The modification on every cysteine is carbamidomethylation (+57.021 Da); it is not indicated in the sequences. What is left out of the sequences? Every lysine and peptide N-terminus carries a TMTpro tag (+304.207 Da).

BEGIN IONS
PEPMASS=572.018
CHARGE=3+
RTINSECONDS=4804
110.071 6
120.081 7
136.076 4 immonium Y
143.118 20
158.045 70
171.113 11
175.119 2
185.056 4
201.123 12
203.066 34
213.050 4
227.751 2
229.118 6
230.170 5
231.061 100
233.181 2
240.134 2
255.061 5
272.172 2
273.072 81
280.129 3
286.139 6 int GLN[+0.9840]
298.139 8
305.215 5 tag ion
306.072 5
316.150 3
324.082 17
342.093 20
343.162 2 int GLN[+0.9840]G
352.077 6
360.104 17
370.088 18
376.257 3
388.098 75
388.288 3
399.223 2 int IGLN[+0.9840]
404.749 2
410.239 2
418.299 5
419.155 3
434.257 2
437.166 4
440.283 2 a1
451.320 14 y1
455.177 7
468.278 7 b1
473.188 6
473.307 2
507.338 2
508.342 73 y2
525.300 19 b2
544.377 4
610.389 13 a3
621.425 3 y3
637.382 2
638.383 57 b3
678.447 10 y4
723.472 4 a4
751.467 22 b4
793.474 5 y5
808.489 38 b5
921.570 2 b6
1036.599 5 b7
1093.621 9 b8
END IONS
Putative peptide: YGLIGLN[+0.9840]GIGK (0.99)
Modified residues: deamidation on N7
Molecular formula: C67[13C]14H134N14[15N]4O21
Explained intensity: 34%
Bond coverage: 10 of 10
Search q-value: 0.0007
Species: Homo sapiens
Observed mass: 1713.032 Da

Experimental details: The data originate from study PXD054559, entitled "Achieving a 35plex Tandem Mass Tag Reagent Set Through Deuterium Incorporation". The sample is from Homo sapiens. Recorded for this sample: material: cells. Protease used: trypsin. Fragmentation used: HCD.